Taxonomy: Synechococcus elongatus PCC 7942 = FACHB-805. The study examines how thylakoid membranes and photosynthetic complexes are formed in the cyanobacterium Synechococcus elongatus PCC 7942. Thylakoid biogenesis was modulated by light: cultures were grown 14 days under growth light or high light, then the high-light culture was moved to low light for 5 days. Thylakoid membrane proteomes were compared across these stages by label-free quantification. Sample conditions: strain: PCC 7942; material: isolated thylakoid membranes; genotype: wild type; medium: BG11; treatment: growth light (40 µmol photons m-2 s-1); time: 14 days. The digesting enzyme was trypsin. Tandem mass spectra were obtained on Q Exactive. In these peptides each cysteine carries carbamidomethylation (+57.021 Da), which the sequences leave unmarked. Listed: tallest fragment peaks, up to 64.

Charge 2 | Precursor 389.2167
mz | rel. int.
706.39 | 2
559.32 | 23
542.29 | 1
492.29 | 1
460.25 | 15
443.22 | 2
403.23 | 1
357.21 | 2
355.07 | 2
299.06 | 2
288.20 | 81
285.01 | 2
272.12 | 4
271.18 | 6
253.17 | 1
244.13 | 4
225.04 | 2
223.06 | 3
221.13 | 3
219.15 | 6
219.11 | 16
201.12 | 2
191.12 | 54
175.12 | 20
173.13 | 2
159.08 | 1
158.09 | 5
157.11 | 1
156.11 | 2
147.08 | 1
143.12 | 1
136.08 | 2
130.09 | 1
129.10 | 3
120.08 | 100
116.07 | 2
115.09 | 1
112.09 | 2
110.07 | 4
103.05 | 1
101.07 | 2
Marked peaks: 112.09 [R-NH3 immonium] | 120.08 [F immonium] | 157.11 [y1-H2O] | 158.09 [y1-NH3] | 175.12 [y1] | 191.12 [a2] | 219.11 [b2] | 271.18 [y2-NH3] | 272.12 [internal VGD] | 288.20 [y2] | 403.23 [y3] | 443.22 [y4-NH3] | 460.25 [y4] | 542.29 [y5-NH3] | 559.32 [y5] | 706.39 [y6]
Rank 1: AFVGDIR, probability 99%
Modified residues: none
Elemental formula: C35H56N10O10
Theoretical neutral mass: 776.4181 Da
Error: +1.0 ppm
Bonds covered: 6 of 6
Source protein: Phosphoribosylformylglycinamidine cyclo-ligase (purM, Q31PY7)
Protein positions: 15-21
Species: Synechococcus elongatus
Observed mass: 776.419 Da